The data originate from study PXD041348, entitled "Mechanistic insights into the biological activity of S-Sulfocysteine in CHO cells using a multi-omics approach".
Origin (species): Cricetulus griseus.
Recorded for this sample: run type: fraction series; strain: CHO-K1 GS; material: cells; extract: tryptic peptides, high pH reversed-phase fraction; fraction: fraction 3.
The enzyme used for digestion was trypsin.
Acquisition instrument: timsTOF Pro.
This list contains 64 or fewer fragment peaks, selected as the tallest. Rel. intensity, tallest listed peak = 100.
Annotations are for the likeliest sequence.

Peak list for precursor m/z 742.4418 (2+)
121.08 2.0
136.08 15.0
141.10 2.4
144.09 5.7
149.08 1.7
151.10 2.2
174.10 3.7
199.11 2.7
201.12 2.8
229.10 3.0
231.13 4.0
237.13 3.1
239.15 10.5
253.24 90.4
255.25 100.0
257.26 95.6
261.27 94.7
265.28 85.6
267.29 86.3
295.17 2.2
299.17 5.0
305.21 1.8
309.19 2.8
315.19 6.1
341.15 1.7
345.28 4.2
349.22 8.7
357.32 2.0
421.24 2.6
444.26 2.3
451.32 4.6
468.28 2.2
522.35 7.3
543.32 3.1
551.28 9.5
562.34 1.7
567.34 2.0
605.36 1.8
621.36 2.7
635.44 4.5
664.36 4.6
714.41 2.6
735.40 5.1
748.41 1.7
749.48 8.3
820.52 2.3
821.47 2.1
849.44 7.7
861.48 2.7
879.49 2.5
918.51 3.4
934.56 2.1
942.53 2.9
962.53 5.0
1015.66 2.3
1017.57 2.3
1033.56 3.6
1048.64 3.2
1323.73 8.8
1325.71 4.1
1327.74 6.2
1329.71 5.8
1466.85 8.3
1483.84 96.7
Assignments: 451.32 = y1 +K[+304.2071] | 522.35 = y2 +A | 635.44 = y3 +L | 749.48 = y4 +N | 820.52 = y5 +A | 1048.64 = y7 +DI | 551.28 = b2 +[+304.2071]-MD | 664.36 = b3 +I | 735.40 = b4 +A | 849.44 = b5 +N | 962.53 = b6 +L | 1033.56 = b7 +A | 305.21 = tag ion
Peptide call: [+304.2071]-MDIANLAK[+304.2071] (prob. 0.90)
Monoisotopic mass: 1482.8725 Da | Precursor error: -2.3 ppm | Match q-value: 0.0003 | Protein: Rac GTPase-activating protein 1 (Racgap1, G3HX62) | Species: Cricetulus griseus | Measured neutral mass: 1482.869 Da